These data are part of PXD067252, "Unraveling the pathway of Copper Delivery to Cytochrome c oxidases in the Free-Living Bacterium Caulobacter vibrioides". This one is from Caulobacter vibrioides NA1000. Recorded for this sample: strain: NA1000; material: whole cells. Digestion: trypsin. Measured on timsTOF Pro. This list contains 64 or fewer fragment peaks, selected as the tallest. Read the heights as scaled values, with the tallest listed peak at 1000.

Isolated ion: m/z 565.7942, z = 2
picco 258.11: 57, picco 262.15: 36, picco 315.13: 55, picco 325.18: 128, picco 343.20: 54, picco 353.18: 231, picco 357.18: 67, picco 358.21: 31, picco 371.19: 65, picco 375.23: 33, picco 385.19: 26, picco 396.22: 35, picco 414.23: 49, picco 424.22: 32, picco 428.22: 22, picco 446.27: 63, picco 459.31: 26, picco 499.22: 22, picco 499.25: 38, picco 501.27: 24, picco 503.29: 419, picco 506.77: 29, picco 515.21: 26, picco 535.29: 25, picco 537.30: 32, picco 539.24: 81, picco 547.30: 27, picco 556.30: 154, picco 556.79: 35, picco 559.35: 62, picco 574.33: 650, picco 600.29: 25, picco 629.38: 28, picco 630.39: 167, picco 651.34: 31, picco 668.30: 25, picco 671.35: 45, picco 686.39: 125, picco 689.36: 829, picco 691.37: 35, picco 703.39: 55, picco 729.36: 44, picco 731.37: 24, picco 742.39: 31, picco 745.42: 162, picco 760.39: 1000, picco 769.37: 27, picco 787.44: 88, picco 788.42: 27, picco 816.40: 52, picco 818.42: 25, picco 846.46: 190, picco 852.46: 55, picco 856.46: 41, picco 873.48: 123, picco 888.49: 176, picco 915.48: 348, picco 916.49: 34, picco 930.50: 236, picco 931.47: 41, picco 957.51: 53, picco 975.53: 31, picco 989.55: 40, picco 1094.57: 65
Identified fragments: {"262.15": "y2 +SR", "375.23": "y3 +L", "446.27": "y4 +A", "503.29": "y5 +G", "574.33": "y6 +A", "689.36": "y7 +D", "760.39": "y8 +A", "873.48": "y9 +L", "930.50": "y10 +G", "501.27": "y11^2+ +A", "258.11": "b3 +EAG", "371.19": "b4 +L", "358.21": "y3-17", "671.35": "y7-18", "742.39": "y8-18", "856.46": "y9-17", "353.18": "b4-18", "424.22": "b5-18", "539.24": "b6-18", "343.20": "a4", "556.79": "prec-18^2+", "315.13": "internal ADAG", "357.18": "internal GLAD"}
Top hit: EAGLADAGALSR (confidence 99%)
Modifications: none
Precursor error: +1.0 ppm
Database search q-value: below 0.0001
Protein's organism: Caulobacter vibrioides
Observed mass: 1129.574 Da
Residues the ladder does not order: S11-R12